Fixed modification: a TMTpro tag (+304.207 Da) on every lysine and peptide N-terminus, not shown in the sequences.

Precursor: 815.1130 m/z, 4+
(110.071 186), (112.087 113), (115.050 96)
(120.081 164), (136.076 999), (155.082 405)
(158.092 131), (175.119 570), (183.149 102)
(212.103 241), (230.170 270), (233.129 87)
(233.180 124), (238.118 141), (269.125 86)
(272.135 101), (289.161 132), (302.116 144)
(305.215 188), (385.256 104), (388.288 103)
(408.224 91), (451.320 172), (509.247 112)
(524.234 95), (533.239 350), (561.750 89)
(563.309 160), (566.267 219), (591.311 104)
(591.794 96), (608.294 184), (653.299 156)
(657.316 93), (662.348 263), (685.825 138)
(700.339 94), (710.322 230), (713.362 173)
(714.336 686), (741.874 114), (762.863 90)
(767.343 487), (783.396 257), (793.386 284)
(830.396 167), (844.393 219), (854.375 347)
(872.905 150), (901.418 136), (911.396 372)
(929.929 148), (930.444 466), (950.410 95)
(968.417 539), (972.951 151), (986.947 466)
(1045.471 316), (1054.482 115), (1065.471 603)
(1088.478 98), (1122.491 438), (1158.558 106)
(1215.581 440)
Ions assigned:
175.12 y1
289.16 y3
509.25 y5
566.27 y6
653.30 y7
710.32 y8
767.34 y9
854.38 y10
911.40 y11
968.42 y12
1065.47 y13
533.24 y13 2+
1122.49 y14
561.75 y14 2+
563.31 b3
591.79 b9 2+
657.32 b10 2+
685.83 b11 2+
714.34 b12 2+
762.86 b13 2+
844.39 b14 2+
872.91 b15 2+
901.42 b16 2+
929.93 b17 2+
986.95 b18 2+
158.09 y1-NH3
272.14 y3-NH3
950.41 y12-H2O
524.23 y13-H2O 2+
1088.48 b20-NH3 2+
115.05 internal GG
155.08 internal GP
212.10 internal GGP
269.13 internal GPGG
112.09 imm R-NH3
120.08 imm F
136.08 imm Y
305.22 cleaved tag
Candidate: SGNFGGSRN[Deamidated]MGGPYGGGNYGPGGSGGSGGYGGR
Conf.: highly likely
Mods: deamidation on N9; Chemical formula: C129[13C]7H198N42[15N]2O48S; Matched intensity: 67%; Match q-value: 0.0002; Protein: Heterogeneous nuclear ribonucleoproteins A2/B1 (HNRNPA2B1, P22626); Organism: Homo sapiens; Observed mass: 3256.423 Da

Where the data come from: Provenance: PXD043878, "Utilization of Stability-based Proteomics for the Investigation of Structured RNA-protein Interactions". Taxon: Homo sapiens. Sample details: strain: LNCaP; material: nuclear lysate. Digestion: trypsin. Measured on Orbitrap Exploris 480 (HCD).